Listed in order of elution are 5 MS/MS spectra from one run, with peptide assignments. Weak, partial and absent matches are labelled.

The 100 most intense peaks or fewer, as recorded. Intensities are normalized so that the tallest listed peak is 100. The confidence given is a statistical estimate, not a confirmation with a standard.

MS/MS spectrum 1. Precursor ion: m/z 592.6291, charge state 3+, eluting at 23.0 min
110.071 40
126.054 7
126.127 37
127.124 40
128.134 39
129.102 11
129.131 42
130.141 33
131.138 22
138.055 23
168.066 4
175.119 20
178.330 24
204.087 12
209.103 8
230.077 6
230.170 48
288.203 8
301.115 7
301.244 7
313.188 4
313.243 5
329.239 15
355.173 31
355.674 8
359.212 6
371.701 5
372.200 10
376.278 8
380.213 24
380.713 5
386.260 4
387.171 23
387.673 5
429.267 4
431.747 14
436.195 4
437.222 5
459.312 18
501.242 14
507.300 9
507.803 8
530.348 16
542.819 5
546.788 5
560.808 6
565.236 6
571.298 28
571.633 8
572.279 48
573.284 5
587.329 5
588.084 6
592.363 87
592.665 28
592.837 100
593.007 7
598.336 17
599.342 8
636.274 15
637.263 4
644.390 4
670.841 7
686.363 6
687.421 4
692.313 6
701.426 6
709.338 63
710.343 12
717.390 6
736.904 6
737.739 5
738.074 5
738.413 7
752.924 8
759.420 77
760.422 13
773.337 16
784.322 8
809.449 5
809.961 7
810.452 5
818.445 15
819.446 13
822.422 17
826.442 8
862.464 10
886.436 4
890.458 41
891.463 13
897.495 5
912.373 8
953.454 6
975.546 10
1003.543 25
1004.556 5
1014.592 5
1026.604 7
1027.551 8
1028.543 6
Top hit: K[+229.1629]TANDMIHAENM[+15.9949]R, probability 98%
Protein's organism: Homo sapiens | Order taken from the database: K1-T2, N11-M12
Annotated peaks: 110.07 is immonium H, 126.13 is reporter ion, 127.12 is reporter ion, 128.13 is reporter ion, 129.13 is reporter ion, 130.14 is reporter ion, 131.14 is reporter ion, 175.12 is y1, 230.17 is whole tag, 301.12 is internal-AND, 355.17 is y6-64^2, 355.67 is y6-64^2 iso1, 371.70 is b5-17^2, 372.20 is y3-64, 380.21 is b5^2, 380.71 is b5^2 iso1, 387.17 is y6^2, 387.67 is y6^2 iso1, 436.20 is y3, 437.22 is b6-17^2, 459.31 is b2, 501.24 is y4-64, 530.35 is b3, 565.24 is y4, 571.30 is parent-64^3, 571.63 is parent-64^3 iso1, 572.28 is y5-64, 573.28 is y5-64 iso1, 636.27 is y5, 644.39 is b4, 670.84 is b10^2, 709.34 is y6-64, 710.34 is y6-64 iso1, 759.42 is b5, 760.42 is b5 iso1, 773.34 is y6, 822.42 is y7-64, 862.46 is a6, 890.46 is b6, 891.46 is b6 iso1, 953.45 is y8-64, 975.55 is a7, 1003.54 is b7

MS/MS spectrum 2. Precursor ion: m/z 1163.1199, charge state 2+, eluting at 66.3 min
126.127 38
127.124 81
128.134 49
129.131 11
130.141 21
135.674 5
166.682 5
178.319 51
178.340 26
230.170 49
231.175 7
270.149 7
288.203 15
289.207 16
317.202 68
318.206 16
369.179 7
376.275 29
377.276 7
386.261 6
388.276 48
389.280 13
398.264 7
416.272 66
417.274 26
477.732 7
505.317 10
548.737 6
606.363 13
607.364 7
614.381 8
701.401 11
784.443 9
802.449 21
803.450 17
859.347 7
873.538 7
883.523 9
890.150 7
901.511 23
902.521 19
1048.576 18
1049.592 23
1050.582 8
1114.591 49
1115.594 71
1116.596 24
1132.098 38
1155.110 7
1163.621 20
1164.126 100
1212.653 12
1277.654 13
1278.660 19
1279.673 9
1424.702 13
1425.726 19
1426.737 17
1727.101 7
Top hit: [+229.1629]-SVPTSTVFYPSD[-18.0106]GVATEK[+229.1629], probability 60% or [+229.1629]-SVPTSTVFYPS[-18.0106]DGVATEK[+229.1629], probability 30%
Protein's organism: Homo sapiens
Annotated peaks, taking the likeliest candidate: 126.13 is reporter ion, 127.12 is reporter ion, 128.13 is reporter ion, 129.13 is reporter ion, 130.14 is reporter ion, 230.17 is whole tag, 231.18 is whole tag iso1, 289.21 is a1, 317.20 is b1, 318.21 is b1 iso1, 376.28 is y1, 377.28 is y1 iso1, 388.28 is a2, 389.28 is a2 iso1, 398.26 is b2-18, 416.27 is b2, 417.27 is b2 iso1, 505.32 is y2, 606.36 is y3, 607.36 is y3 iso1, 701.40 is b5, 784.44 is b6-18, 802.45 is b6, 803.45 is b6 iso1, 901.51 is b7, 902.52 is b7 iso1, 1048.58 is b8, 1114.59 is y9, 1277.65 is y10, 1278.66 is y10 iso1, 1279.67 is y10 iso2

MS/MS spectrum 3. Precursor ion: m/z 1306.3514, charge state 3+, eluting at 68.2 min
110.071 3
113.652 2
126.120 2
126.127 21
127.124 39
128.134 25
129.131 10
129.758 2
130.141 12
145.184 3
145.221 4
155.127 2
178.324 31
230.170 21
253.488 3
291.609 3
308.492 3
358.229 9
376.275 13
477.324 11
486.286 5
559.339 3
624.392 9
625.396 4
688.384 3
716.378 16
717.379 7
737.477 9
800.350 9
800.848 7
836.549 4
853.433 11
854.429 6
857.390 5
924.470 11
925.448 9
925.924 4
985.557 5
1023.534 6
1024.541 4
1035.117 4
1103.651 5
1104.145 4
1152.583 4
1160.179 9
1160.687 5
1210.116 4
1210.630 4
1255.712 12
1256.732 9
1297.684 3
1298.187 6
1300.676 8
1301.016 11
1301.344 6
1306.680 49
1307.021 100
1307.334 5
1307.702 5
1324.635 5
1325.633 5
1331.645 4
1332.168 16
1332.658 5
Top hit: [+229.1629]-QQTQ[+0.9840]HAVEGDC[+57.0215]DIHVLK[+229.1629]QDGQFSVLFTK[+229.1629], probability 95%
Protein's organism: Bos taurus | Order taken from the database: T3-Q4, G9-D10, C11-D12, I13-K17, Q18-D19, G20-S23
Annotated peaks: 110.07 is immonium H, 126.12 is reporter ion, 126.13 is reporter ion, 127.12 is reporter ion, 128.13 is reporter ion, 129.13 is reporter ion, 130.14 is reporter ion, 230.17 is whole tag, 358.23 is b1, 376.28 is y1, 477.32 is y2, 486.29 is b2, 559.34 is a3, 624.39 is y3, 625.40 is y3 iso1, 688.38 is a4, 716.38 is b4, 717.38 is b4 iso1, 737.48 is y4, 800.35 is b12^2, 800.85 is b12^2 iso1, 836.55 is y5, 853.43 is b5, 854.43 is b5 iso1, 924.47 is b6, 1023.53 is b7, 1024.54 is b7 iso1, 1152.58 is b8, 1210.12 is b17^2, 1255.71 is y9, 1300.68 is parent-17^3, 1301.02 is parent-17^3 iso1, 1301.34 is parent-17^3 iso2, 1324.64 is b10, 1325.63 is b10 iso1, 1331.65 is b19^2

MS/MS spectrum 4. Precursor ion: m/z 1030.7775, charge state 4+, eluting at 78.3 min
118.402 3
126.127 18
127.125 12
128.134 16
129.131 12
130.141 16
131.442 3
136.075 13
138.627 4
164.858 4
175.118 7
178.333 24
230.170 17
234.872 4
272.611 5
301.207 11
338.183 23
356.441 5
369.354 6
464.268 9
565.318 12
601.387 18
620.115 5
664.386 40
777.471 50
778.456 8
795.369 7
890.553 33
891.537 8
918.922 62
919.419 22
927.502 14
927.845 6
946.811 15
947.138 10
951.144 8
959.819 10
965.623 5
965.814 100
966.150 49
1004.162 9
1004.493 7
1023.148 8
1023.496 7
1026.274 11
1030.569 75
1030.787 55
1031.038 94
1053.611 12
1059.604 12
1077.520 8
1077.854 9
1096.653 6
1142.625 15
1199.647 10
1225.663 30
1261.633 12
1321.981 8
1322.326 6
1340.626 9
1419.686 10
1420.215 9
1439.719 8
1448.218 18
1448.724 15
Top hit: [+229.1629]-AYTVLLYGN[+0.9840]GPGYVLK[+229.1629]DGARPDVTESESGSPEYR, probability 90%
Order taken from the database: P11-D17, G18-D22, V23-E27, S28-E32
Annotated peaks: 126.13 is reporter ion, 127.13 is reporter ion, 128.13 is reporter ion, 129.13 is reporter ion, 130.14 is reporter ion, 136.08 is immonium Y, 175.12 is y1, 230.17 is whole tag, 301.21 is b1, 338.18 is y2, 464.27 is b2, 565.32 is b3, 664.39 is b4, 777.47 is b5, 795.37 is y7, 890.55 is b6, 918.92 is y17^2, 919.42 is y17^2 iso1, 927.50 is b22^3, 946.81 is y24^3, 947.14 is y24^3 iso1, 965.81 is y25^3, 966.15 is y25^3 iso1, 1004.16 is y26^3, 1004.49 is y26^3 iso1, 1023.15 is y27^3, 1026.27 is parent-18^4, 1053.61 is b7, 1077.52 is y28^3, 1077.85 is y28^3 iso1, 1142.63 is b17^2, 1225.66 is b9, 1261.63 is b32^3, 1419.69 is y24^2, 1439.72 is y25-17^2, 1448.22 is y25^2, 1448.72 is y25^2 iso1

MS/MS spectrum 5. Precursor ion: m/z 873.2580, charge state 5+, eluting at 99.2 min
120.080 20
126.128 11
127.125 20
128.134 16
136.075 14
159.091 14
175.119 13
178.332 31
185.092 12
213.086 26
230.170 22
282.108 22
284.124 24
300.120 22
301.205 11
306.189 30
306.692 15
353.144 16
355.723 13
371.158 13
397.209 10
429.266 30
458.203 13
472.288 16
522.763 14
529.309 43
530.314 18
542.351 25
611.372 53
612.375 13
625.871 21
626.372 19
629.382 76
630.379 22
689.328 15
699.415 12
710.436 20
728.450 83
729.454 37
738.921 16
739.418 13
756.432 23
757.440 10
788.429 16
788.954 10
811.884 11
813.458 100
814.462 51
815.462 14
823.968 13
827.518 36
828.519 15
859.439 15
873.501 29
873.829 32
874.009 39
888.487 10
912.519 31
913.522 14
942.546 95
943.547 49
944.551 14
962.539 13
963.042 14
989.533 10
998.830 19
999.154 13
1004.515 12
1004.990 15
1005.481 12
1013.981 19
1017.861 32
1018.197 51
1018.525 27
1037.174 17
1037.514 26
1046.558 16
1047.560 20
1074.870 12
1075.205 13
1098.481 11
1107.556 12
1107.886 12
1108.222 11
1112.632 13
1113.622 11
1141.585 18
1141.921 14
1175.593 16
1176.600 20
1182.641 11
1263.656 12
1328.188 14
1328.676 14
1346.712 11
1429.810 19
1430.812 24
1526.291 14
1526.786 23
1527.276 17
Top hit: [+229.1629]-AQLSVVDPDSAPGEIEYEVQRAPHN[+0.9840]GFLSLVGGGLGPVTR, probability 95%
Protein's organism: Homo sapiens | Order taken from the database: P8-N25, G26-L28, S29-L30, G34-L35, P37-T39
Annotated peaks: 120.08 is immonium F, 126.13 is reporter ion, 127.13 is reporter ion, 128.13 is reporter ion, 136.08 is immonium Y, 175.12 is y1, 185.09 is internal-DP-28, 213.09 is internal-DP, 230.17 is whole tag, 282.11 is internal-PDS-18, 284.12 is internal-PGE, 300.12 is internal-PDS, 301.21 is b1, 371.16 is internal-PDSA, 397.21 is internal-PGEI, 429.27 is b2, 472.29 is y4, 529.31 is y5, 530.31 is y5 iso1, 542.35 is b3, 611.37 is b4-18, 612.38 is b4-18 iso1, 629.38 is b4, 630.38 is b4 iso1, 699.42 is y7, 710.44 is b5-18, 728.45 is b5, 729.45 is b5 iso1, 756.43 is y8, 757.44 is y8 iso1, 813.46 is y9, 814.46 is y9 iso1, 815.46 is y9 iso2, 827.52 is b6, 828.52 is b6 iso1, 912.52 is y10, 913.52 is y10 iso1, 942.55 is b7, 943.55 is b7 iso1, 944.55 is b7 iso2, 1112.63 is y12, 1429.81 is y15, 1430.81 is y15 iso1

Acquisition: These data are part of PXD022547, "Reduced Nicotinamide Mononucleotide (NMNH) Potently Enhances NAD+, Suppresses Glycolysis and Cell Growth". Derived from Homo sapiens. The sample: material: cultured cells. Enzyme: trypsin. Acquisition details: instrument Orbitrap Fusion Lumos, fragmentation HCD.